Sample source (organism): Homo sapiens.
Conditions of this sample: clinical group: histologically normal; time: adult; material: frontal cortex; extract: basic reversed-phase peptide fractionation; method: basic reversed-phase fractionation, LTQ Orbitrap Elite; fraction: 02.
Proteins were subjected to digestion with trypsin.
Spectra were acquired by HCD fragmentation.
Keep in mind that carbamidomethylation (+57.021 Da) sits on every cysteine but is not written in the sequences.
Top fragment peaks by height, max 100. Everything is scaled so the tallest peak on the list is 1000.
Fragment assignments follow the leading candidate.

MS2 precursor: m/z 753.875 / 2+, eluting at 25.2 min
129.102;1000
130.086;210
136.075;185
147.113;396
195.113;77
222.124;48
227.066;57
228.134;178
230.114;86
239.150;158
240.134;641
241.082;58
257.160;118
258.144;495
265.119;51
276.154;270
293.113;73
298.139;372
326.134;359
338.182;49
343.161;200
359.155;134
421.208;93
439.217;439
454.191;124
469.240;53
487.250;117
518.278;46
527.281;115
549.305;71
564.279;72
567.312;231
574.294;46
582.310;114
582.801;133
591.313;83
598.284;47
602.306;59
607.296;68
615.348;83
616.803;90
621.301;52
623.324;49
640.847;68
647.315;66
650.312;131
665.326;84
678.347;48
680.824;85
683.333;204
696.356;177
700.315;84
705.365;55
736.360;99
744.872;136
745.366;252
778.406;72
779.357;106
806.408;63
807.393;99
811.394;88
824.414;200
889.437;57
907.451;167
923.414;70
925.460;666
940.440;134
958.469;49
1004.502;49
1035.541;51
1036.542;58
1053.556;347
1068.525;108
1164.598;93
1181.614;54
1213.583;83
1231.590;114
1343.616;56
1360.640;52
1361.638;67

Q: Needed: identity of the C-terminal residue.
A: K, lysine.

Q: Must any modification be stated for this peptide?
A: Yes: cyclisation to pyroglutamate on the N-terminus.

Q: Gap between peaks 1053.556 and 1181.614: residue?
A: A gap of 128.058 fits glutamine (Q), residue mass 128.059.

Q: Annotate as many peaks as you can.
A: 147.113 -> y1, 276.154 -> y2, 439.217 -> y3, 567.312 -> y4, 696.356 -> y5, 824.414 -> y6, 925.460 -> y7, 1053.556 -> y8, 527.281 -> y8 2+, 1181.614 -> y9, 591.313 -> y9 2+, 640.847 -> y10 2+, 227.066 -> b2, 326.134 -> b3, 454.191 -> b4, 683.333 -> b6, 811.394 -> b7, 940.440 -> b8, 1068.525 -> b9, 1231.590 -> b10, 1360.640 -> b11, 680.824 -> b11 2+, 129.102 -> y1-H2O, 130.086 -> y1-NH3, 258.144 -> y2-H2O, 421.208 -> y3-H2O, 549.305 -> y4-H2O, 678.347 -> y5-H2O, 806.408 -> y6-H2O, 807.393 -> y6-NH3, 907.451 -> y7-H2O, 1035.541 -> y8-H2O, 518.278 -> y8-H2O 2+, 1164.598 -> y9-NH3, 582.310 -> y9-H2O 2+, 582.801 -> y9-NH3 2+, 564.279 -> b5-H2O, 665.326 -> b6-H2O, 923.414 -> b8-NH3, 1213.583 -> b10-H2O, 607.296 -> b10-H2O 2+, 1343.616 -> b11-NH3, 298.139 -> a3, 744.872 -> precursor-H2O 2+, 745.366 -> precursor-NH3 2+, 228.134 -> int(VQ), 230.114 -> int(TQ), 257.160 -> int(QK), 265.119 -> int(YE-CO), 293.113 -> int(YE), 343.161 -> int(DVQ), 359.155 -> int(TQE), 487.250 -> int(KTQE), 136.075 -> imm Y, 1036.542 -> y8-H2O iso1, 1361.638 -> b11 iso1

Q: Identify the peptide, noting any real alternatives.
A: (pyro)-QDVQKTQEKYEK [very high]

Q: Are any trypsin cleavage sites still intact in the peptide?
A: 2 in total, after K5 and K9.